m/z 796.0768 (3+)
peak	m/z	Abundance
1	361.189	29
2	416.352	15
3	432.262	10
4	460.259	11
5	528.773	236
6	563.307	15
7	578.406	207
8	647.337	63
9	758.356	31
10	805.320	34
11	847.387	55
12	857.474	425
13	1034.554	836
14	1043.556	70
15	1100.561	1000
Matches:
1. VFNVTGDILNNVGGEPIEITER [strong]
Mods: none
Theoretical neutral mass: 2385.2176 Da
Mass error: -3.8 ppm
Matched intensity: 51%
Bond coverage: 5 of 21
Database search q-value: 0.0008
Protein: ATP synthase subunit beta (atpD, A0AAI8ZHM1)
Species: Clavibacter nebraskensis
Marked peaks: {"361.19": "b3", "432.26": "a4", "460.26": "b4", "647.34": "y5", "857.47": "y7", "1100.56": "y10"}

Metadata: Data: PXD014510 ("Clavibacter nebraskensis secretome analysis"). organism=Clavibacter nebraskensis NCPPB 2581. Secretomes of a highly aggressive and a weakly aggressive Clavibacter nebraskensis strain were compared after growth in host (corn) and non-host (tomato) xylem sap. The design crosses two strains with two xylem sap media, with biological replicates, analysed by bottom-up proteomics. The proteins were cleaved with trypsin. The instrument was Q Exactive.